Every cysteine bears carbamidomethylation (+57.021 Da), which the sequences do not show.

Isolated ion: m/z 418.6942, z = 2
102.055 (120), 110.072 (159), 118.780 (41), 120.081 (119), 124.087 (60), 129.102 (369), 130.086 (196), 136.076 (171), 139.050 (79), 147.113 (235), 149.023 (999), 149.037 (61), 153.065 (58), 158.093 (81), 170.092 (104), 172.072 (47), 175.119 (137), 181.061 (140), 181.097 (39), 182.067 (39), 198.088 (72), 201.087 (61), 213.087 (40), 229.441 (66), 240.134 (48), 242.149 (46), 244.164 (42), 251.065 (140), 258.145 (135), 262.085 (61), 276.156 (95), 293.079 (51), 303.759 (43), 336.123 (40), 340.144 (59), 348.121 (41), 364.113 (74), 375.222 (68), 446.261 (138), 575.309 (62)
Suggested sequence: NM[Oxidation]EAVEK
P(correct): 99%
Modified residues: oxidation on M2; Molecular formula: C33H57N9O14S; Calculated mass: 835.3746 Da; Backbone bonds with an ion: 5 of 6; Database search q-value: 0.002; Order taken from the database: N1-M2
Peaks accounted for: Imm-E 102.055, y1-H2O 129.102, y1-NH3 130.086, y1 147.113, b2-CH4SO 198.088, y2-H2O 258.145, b2 262.085, y2 276.156, internal M[Oxidation]EA 348.121, y3 375.222, y4 446.261, y5 575.309

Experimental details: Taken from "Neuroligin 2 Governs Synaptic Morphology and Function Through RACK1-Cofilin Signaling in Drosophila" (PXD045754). The specimen is from Drosophila melanogaster. Recorded for this sample: extract: affinity pull-down. The protease used was trypsin. Instrument: Q Exactive, HCD.